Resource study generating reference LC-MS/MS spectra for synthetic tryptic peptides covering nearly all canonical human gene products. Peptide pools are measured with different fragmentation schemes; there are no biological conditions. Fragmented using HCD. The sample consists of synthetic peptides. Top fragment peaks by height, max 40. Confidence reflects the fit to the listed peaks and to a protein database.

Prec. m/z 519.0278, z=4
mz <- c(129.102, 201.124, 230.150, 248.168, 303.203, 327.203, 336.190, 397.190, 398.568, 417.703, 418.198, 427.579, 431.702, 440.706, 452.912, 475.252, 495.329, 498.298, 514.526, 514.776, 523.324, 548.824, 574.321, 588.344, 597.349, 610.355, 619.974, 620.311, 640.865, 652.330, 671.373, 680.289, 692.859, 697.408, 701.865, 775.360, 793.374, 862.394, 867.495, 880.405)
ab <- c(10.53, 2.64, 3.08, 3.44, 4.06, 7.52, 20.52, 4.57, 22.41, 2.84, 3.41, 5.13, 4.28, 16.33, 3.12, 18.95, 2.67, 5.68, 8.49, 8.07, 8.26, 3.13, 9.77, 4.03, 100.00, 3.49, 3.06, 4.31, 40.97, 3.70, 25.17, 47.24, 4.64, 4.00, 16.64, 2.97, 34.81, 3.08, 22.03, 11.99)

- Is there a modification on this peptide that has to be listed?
  Modifications to report: none.

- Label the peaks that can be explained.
  - 303.203: y3
- 475.252: y5
- 574.321: y6
- 671.373: y7
- 336.190: y7^2+
- 867.495: y9
- 498.298: y10^2+
- 548.824: y11^2+
- 597.349: y12^2+
- 398.568: y12^3+
- 640.865: y13^2+
- 427.579: y13^3+
- 697.408: y14^2+
- 680.289: b6
- 793.374: b7
- 397.190: b7^2+
- 880.405: b8
- 440.706: b8^2+
- 652.330: b12^2+
- 701.865: b13^2+
- 129.102: y1-18
- 588.344: y12-18^2+
- 775.360: b7-18
- 862.394: b8-18
- 431.702: b8-18^2+
- 692.859: b13-18^2+
- 514.526: precursor-18^4+
- 514.776: precursor-17^4+
- 201.124: int LS
- 230.150: int TK
- 327.203: int PTK
- 523.324: int PTKPV

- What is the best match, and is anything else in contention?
  KDFSSDLSPTKPVPVGDGVK
Certainty: almost certain

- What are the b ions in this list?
  b6, b7, b8, b12 and b13.